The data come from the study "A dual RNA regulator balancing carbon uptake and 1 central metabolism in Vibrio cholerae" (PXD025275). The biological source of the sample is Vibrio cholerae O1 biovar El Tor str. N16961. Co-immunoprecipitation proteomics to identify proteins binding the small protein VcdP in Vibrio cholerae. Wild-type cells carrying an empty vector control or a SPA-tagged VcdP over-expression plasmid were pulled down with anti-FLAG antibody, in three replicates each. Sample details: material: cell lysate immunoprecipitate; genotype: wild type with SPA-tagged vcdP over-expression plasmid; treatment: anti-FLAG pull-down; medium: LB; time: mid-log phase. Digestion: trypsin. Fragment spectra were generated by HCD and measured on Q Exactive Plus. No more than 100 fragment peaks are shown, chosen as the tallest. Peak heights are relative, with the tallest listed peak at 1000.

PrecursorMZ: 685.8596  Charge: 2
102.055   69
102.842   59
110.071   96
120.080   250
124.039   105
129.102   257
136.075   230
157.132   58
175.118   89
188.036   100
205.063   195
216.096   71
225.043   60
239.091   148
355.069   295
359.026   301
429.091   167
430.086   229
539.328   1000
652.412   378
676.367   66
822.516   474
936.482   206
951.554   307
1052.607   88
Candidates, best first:
- GM(+15.99)NTEGILPGPLR (confidence 0.99)
Formula: C58H99N17O19S
Intensity explained: 50%
Bond coverage: 7 of 12
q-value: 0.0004
From protein: L-serine dehydratase (VC_1300, Q9KSF6)
Residues: 223-235
Protein's organism: Vibrio cholerae
Neutral mass: 1369.705 Da
Fragment assignments: {"Imm-E": 102.055, "y1": 175.118, "b2": 205.063, "int(NT)": 216.096, "y5": 539.328, "y6": 652.412, "y8": 822.516, "y9": 951.554, "y10": 1052.607}